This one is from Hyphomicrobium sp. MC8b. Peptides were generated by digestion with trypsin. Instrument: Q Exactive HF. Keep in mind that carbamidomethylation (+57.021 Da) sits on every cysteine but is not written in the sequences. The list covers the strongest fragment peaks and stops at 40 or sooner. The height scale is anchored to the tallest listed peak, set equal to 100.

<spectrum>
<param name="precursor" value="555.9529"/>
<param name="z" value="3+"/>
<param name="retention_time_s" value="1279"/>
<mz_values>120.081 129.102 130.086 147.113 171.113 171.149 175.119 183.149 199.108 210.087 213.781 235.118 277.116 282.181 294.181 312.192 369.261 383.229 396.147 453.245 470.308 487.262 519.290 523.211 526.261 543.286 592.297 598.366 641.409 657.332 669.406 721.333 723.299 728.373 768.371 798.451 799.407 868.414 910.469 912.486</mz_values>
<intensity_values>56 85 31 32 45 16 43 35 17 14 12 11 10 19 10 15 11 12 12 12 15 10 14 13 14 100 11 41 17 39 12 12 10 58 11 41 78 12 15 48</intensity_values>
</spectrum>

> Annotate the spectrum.
y1 +K 147.113 | y5 592.297 | y6 +E 721.333 | y7 +F 868.414 | b3 +RLV 369.261 | b4 +T 470.308 | b5 +Q 598.366 | b6 +A 669.406 | b7 +E 798.451 | y1-H2O 129.102 | y1-NH3 130.086 | a6 641.409 | immonium F 120.081

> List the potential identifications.
RLVTQAEFEDSKDK - 99%

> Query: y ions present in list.
y1, y5, y6 and y7.